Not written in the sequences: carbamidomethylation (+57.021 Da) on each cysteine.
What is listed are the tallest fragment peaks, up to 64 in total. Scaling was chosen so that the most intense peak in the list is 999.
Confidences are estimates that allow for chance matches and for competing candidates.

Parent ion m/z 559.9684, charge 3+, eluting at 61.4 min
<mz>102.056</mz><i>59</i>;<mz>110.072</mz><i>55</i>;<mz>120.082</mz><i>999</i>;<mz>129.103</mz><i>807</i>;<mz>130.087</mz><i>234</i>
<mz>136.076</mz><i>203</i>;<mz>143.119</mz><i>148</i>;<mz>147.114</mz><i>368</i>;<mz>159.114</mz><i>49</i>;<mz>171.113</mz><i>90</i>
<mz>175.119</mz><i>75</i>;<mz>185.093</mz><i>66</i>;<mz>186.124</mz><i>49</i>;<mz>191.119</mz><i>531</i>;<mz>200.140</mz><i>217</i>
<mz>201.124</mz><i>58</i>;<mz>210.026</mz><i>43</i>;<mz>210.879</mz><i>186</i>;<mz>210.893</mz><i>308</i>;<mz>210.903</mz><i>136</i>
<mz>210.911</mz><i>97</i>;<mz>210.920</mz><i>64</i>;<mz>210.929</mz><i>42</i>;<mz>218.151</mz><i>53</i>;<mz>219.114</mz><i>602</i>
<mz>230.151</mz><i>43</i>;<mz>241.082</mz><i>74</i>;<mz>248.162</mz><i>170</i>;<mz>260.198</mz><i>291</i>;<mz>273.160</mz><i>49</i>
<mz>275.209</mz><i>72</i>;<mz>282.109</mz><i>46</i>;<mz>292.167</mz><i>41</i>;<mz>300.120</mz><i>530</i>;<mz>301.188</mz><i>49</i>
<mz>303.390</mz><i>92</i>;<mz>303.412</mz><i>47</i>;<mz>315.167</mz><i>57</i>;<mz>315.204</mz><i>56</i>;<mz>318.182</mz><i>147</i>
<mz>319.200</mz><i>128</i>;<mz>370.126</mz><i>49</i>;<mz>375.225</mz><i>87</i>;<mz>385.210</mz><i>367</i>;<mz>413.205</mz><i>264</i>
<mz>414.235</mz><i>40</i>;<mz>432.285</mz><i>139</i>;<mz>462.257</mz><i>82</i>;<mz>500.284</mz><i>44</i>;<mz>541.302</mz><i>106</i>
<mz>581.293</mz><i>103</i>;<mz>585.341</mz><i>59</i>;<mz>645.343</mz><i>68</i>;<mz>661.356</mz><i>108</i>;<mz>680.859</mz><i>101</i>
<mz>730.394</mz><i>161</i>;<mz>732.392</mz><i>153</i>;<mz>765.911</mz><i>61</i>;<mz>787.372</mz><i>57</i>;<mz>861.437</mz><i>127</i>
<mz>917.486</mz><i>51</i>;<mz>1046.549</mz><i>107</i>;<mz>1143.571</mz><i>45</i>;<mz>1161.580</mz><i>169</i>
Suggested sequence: FAVAKN[+0.9840]GKEANDIATK
Confidence: 99%
Modified residues: deamidation on N6
Share of listed intensity explained: 61%
Cleavages seen: 13 of 15
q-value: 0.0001
Measured neutral mass: 1676.883 Da
Residues whose order the peaks leave open: G7-K8, N11-D12
Fragment ions: y1 = 147.114, y2 = 248.162, y3 = 319.200, y4 = 432.285, y6 = 661.356, y7 = 732.392, y8 = 861.437, y10 = 1046.549, y11 = 1161.580, y11^2 = 581.293, y12^2 = 645.343, y13^2 = 680.859, y14^2 = 730.394, y15^2 = 765.911, b2 = 219.114, b3 = 318.182, y1-H2O = 129.103, y1-NH3 = 130.087, y2-H2O = 230.151, y3-H2O = 301.188, y11-H2O = 1143.571, b5-NH3 = 500.284, a2 = 191.119, int. AV-CO = 143.119, int. AV = 171.113, int. GK = 186.124, int. AK = 200.140, int. AKN[+0.9840] = 315.167, int. VAKN[+0.9840] = 414.235, imm. E = 102.056, imm. F = 120.082

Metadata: The analysed material came from Drosophila melanogaster. Digested with trypsin. Fragmentation type: HCD.